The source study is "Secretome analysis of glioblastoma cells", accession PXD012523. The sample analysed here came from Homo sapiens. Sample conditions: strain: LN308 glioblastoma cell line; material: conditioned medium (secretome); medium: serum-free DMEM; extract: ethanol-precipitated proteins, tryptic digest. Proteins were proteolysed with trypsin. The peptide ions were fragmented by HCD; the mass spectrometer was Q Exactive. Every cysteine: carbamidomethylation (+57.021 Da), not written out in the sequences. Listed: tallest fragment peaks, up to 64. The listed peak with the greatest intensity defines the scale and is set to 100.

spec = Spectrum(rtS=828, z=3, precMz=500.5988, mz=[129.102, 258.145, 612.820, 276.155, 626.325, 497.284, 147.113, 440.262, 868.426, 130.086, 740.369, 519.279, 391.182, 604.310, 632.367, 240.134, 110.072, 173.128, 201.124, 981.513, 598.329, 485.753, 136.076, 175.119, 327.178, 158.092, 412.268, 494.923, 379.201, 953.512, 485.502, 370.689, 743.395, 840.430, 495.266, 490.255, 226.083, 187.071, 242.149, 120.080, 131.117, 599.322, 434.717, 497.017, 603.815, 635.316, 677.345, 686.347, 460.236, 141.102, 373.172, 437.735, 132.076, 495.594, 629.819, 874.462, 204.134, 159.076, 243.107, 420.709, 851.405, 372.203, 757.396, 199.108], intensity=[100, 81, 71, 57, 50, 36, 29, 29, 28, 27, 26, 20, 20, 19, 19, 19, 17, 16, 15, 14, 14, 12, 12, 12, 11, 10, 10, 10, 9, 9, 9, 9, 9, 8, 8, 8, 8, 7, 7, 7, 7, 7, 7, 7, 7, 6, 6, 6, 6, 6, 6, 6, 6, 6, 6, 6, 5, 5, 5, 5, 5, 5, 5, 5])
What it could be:
1) (+26)-RGSIGENQIKDEK | low
Measured neutral mass: 1498.775 Da
Identified fragments: y1-H2O 129.102; y1-NH3 130.086; y1 147.113; internal GE-CO 159.076; internal SI-CO 173.128; internal GE 187.071; internal SI 201.124; internal QI 242.149; internal NQ 243.107; y2-H2O 258.145; y2 276.155; b3 327.178; b7++ 370.689; y6-NH3++ 372.203; y3-H2O 373.172; y3 391.182; a4 412.268; b8++ 434.717; y7++ 437.735; b4 440.262; p-NH3+++ 494.923; b5 497.284; y4 519.279; a6 598.329; b11-H2O++ 603.815; b11-NH3++ 604.310; b11++ 612.820; b6 626.325; y5 632.367; b12++ 677.345; b7 740.369; y6-NH3 743.395; a8 840.430; b8-NH3 851.405; b8 868.426; y7 874.462; a9 953.512; b9 981.513